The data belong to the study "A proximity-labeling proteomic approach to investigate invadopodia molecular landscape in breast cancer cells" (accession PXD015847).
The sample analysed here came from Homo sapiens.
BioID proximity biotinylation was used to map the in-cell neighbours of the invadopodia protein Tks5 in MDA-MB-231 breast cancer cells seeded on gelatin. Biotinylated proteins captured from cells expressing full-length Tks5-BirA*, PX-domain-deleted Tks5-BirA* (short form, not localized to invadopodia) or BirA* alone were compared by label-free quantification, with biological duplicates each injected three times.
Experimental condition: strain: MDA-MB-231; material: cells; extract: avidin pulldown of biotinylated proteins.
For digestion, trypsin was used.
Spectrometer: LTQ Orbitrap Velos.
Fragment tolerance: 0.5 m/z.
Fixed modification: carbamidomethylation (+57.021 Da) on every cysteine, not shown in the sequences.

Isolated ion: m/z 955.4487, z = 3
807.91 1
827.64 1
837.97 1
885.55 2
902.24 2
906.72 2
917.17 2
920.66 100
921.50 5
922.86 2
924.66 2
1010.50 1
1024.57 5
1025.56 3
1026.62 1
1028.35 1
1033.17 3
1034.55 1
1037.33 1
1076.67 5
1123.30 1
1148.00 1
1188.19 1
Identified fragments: no ion series assigned
Putative peptide: none found
Observed mass: 2863.324 Da